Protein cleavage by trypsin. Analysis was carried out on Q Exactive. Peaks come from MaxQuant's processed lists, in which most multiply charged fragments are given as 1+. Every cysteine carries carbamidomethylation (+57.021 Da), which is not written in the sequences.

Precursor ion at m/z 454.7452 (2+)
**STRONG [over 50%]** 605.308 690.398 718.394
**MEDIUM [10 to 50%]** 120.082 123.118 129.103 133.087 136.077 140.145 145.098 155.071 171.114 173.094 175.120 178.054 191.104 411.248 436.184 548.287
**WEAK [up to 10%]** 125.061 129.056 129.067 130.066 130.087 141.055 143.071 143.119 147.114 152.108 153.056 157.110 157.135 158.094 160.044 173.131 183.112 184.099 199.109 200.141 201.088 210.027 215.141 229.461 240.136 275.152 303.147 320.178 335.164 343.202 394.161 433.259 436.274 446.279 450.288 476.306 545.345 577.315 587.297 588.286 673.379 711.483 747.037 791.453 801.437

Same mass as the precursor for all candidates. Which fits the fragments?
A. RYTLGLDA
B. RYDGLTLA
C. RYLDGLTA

Chosen: C (RYLDGLTA).

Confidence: 98%
Explained peaks: a6 = 690.40, b5 = 605.31, b6 = 718.39, b4 = 548.29, y2 = 191.10, y2-H2O = 173.09, immonium Y = 136.08, b3 = 433.26, b5-NH3 = 588.29, b7-H2O = 801.44, b2-NH3 = 303.15, a5 = 577.32, b2 = 320.18, b5-H2O = 587.30, y4-H2O = 343.20